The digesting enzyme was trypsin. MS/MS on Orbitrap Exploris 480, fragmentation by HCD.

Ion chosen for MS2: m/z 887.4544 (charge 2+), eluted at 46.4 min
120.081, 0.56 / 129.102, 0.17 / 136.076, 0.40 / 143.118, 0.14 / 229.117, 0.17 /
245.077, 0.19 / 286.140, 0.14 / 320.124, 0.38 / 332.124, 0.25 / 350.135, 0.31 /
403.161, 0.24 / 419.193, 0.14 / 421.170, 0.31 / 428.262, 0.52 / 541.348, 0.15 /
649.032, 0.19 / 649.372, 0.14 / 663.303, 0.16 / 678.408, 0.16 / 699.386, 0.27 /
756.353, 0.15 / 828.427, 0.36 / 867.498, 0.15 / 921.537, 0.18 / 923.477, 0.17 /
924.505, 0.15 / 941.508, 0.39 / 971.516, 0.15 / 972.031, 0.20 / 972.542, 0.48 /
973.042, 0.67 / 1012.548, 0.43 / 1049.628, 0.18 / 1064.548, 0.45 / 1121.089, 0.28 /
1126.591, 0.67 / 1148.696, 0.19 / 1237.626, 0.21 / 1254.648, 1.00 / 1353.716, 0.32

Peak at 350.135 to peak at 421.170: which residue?
The difference is 71.035, which corresponds to alanine (A), residue mass 71.037.

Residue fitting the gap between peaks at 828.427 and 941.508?
With a residue mass of 113.084, leucine or isoleucine (L/I) matches the gap of 113.081.

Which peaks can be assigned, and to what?
699.386,y5
828.427,y6
941.508,y7
1012.548,y8
1126.591,y9
1254.648,y10
1353.716,y11
350.135,b3
421.170,b4
1237.626,y10-NH3
332.124,b3-H2O
403.161,b4-H2O
120.081,immonium F
136.076,immonium Y

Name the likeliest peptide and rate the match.
EGYAVQNALETYFLR (prob. 90%)

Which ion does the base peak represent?
The ion observed at m/z 1254.648 is y10. It represents the last 10 residues (QNALETYFLR), charge 1+.